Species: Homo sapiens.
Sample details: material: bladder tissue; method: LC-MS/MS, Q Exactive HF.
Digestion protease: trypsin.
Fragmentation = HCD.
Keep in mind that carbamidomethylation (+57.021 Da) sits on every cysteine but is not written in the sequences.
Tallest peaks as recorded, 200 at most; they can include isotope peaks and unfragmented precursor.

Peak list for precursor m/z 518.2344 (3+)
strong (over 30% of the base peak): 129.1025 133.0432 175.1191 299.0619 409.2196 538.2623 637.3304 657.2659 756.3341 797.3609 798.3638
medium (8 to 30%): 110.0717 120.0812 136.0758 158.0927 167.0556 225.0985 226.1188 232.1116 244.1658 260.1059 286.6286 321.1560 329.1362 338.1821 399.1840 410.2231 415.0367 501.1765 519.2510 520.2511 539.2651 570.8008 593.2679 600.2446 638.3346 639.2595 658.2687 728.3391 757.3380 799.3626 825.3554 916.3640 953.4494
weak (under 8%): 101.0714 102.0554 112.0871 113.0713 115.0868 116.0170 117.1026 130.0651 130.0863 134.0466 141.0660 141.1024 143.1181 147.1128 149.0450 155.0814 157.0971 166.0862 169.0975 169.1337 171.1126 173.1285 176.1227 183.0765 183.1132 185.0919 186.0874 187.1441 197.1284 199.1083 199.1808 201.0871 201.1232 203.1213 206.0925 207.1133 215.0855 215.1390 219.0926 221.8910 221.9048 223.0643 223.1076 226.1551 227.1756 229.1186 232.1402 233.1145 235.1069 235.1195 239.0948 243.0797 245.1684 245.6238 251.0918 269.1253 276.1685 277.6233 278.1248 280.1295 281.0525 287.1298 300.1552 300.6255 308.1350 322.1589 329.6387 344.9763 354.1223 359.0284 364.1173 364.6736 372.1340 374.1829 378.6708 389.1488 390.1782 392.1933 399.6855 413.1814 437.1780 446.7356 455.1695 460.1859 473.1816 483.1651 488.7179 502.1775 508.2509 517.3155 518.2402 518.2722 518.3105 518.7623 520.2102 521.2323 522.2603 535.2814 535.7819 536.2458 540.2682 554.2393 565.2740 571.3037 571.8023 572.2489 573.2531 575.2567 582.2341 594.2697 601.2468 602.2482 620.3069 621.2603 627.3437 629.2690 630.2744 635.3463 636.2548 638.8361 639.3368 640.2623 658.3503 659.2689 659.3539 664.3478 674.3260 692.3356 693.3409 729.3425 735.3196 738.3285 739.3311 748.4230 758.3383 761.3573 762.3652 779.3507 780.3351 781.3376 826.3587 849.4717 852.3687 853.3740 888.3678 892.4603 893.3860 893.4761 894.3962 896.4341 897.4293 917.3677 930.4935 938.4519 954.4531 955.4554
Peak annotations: 175.1191 y1, 338.1821 y2, 409.2196 y3, 538.2623 y4, 637.3304 y5, 797.3609 y6, 399.1840 y6++, 896.4341 y7, 953.4494 y8, 225.0985 b2, 372.1340 b3, 501.1765 b4, 251.0918 b4++, 600.2446 b5, 300.6255 b5++, 657.2659 b6, 329.1362 b6++, 756.3341 b7, 378.6708 b7++, 916.3640 b8, 158.0927 y1-NH3, 321.1560 y2-NH3, 392.1933 y3-NH3, 520.2511 y4-H2O, 521.2323 y4-NH3, 620.3069 y5-NH3, 779.3507 y6-H2O, 780.3351 y6-NH3, 390.1782 y6-H2O++, 308.1350 b3-CH4SO, 354.1223 b3-H2O, 437.1780 b4-CH4SO, 483.1651 b4-H2O, 536.2458 b5-CH4SO, 582.2341 b5-H2O, 593.2679 b6-CH4SO, 639.2595 b6-H2O, 692.3356 b7-CH4SO, 738.3285 b7-H2O, 852.3687 b8-CH4SO, 473.1816 a4, 572.2489 a5, 629.2690 a6, 728.3391 a7, 888.3678 a8, 129.1025 VG-CO internal, 157.0971 VG internal, 183.0765 EA-H2O internal, 201.0871 EA internal, 201.1232 EV-CO internal, 207.1133 AY-CO internal, 229.1186 EV internal, 232.1116 VC-CO internal, 235.1069 AY internal, 260.1059 VC internal, 300.1552 VEA internal, 364.1173 SM(+15.99)E internal, 389.1488 CVE internal, 460.1859 CVEA internal, 102.0554 E immonium, 110.0717 H immonium, 112.0871 R-NH3 immonium, 133.0432 C(cam) immonium, 136.0758 Y immonium, 134.0466 C(cam) immonium M+1, 176.1227 y1 M+1, 233.1145 VC-CO internal M+1, 322.1589 y2-NH3 M+1, 329.6387 b6++ M+1, 399.6855 y6++ M+1, 410.2231 y3 M+1, 502.1775 b4 M+1, 539.2651 y4 M+1, 540.2682 y4 M+2, 573.2531 a5 M+1, 594.2697 b6-CH4SO M+1, 601.2468 b5 M+1, 602.2482 b5 M+2, 630.2744 a6 M+1, 638.3346 y5 M+1, 639.3368 y5 M+2, 640.2623 b6-H2O M+1, 658.2687 b6 M+1, 659.2689 b6 M+2, 693.3409 b7-CH4SO M+1, 729.3425 a7 M+1, 739.3311 b7-H2O M+1, 757.3380 b7 M+1, 758.3383 b7 M+2, 781.3376 y6-NH3 M+1, 798.3638 y6 M+1, 799.3626 y6 M+2, 853.3740 b8-CH4SO M+1, 897.4293 y7 M+1, 917.3677 b8 M+1, 954.4531 y8 M+1, 955.4554 y8 M+2
Peptide call: HSM(+15.99)EVGVCVEAYR, almost certain
Modifications: oxidation on M3 | Formula: C64H101N19O22S2 | Mass error: +0.2 ppm | Cleavages seen: 11 of 12 | Precursor neutral mass: 1551.681 Da